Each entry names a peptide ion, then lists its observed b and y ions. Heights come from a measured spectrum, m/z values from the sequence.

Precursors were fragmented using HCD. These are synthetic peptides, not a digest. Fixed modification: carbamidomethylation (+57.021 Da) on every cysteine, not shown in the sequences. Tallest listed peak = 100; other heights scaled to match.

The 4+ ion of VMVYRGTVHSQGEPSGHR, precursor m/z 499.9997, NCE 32
175.119	23	y1
231.116	16	b2
277.146	52	y5++
312.178	4	y2
369.199	24	y3
456.231	42	y4
477.723	8	y9++
522.276	5	b9++
546.253	7	y10++
553.284	90	y5
556.605	11	y15+++
565.792	4	b10++
589.628	73	y16+++
608.293	16	b17+++
629.822	5	b11++
633.308	100	y17+++
646.311	2	y12++
658.332	19	b12++
674.821	3	y13++
682.327	4	y6
722.854	30	b13++
739.348	25	y7
807.418	13	b7
834.404	4	y15++
867.407	9	y8
906.487	11	b8
954.439	13	y9
1043.546	4	b9

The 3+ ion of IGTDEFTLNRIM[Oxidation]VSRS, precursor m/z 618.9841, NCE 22
171.113	27	b2
489.761	18	y8++
546.303	27	y9++
595.287	9	y5
596.827	45	y10++
670.361	73	y11++
734.882	45	y12++
792.396	45	y13++
842.920	45	y14++
871.431	100	y15++

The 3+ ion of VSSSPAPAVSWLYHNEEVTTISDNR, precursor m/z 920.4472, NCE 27
175.119	3	y1
187.108	22	b2
274.140	3	b3
289.162	20	y2
361.172	11	b4
404.189	3	y3
458.225	3	b5
491.221	9	y4
529.262	7	b6
604.305	5	y5
697.352	1	b8
705.353	7	y6
707.831	4	y12++
789.363	7	y13++
796.420	3	b9
806.400	13	y7
845.905	5	y14++
905.469	5	y8
938.945	9	y15++
982.461	20	y16++
1031.995	11	y17++
1034.511	5	y9
1067.514	5	y18++
1116.040	97	y19++
1151.559	17	y20++
1163.554	4	y10
1200.085	100	y21++
1243.601	17	y22++
1277.597	8	y11
1287.117	22	y23++
1330.633	9	y24++
1414.656	8	y12
1577.719	5	y13
1690.803	1	y14

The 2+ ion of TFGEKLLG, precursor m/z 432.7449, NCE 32
189.123	26	y2
249.123	54	b2
302.207	5	y3
306.145	8	b3
382.221	10	y7++
430.302	33	y4
435.187	10	b4
559.345	10	y5
563.282	10	b5
616.366	100	y6
676.366	38	b6
763.435	15	y7

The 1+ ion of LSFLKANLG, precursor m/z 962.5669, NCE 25
303.166	1	y3
348.192	25	b3
461.276	26	b4
502.298	28	y5
589.371	19	b5
615.382	11	y6
660.408	57	b6
762.451	9	y7
774.451	42	b7
849.483	2	y8
887.535	100	b8